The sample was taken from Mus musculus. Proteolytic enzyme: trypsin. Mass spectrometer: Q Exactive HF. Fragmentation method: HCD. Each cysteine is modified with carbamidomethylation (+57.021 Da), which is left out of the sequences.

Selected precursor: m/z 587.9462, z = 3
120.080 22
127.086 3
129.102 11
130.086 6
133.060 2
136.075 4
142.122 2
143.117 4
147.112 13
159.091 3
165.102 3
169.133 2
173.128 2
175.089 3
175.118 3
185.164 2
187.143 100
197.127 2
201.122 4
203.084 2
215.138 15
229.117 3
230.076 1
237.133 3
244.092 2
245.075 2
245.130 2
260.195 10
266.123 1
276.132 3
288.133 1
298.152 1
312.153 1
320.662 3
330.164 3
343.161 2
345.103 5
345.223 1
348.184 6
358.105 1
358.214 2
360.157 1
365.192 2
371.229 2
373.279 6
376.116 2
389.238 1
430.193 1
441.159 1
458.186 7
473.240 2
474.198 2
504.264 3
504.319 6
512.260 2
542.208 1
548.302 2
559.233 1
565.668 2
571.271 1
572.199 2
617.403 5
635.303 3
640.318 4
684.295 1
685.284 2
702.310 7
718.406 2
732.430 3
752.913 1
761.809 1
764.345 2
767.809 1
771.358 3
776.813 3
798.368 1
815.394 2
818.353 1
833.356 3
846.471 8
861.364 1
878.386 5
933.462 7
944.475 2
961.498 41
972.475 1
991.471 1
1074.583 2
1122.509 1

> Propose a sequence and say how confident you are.
1. FQVHQMLNEMDELK, very high

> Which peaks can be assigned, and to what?
imm. F = 120.080, y(1)-H2O = 129.102, y(1)-NH3 = 130.086, y(1) = 147.112, y(2) = 260.195, b(2) = 276.132, b(5)++ = 320.662, EMD-H2O internal = 358.105, QVH internal = 365.192, y(3)-H2O = 371.229, EMD internal = 376.116, y(3) = 389.238, y(4) = 504.264, b(4) = 512.260, y(5) = 635.303, b(5) = 640.318, y(6) = 764.345, b(6) = 771.358, y(7)-NH3 = 861.364, y(7) = 878.386, y(8) = 991.471, y(9) = 1122.509
Likely co-fragmented peptide: TLDNDIMLIK (2+), giving b(2) = 215.138, b(3) = 330.164, y(3) = 373.279, y(4) = 504.319, b(5) = 559.233, y(5) = 617.403, y(6) = 732.430, y(7) = 846.471, y(8) = 961.498, y(9) = 1074.583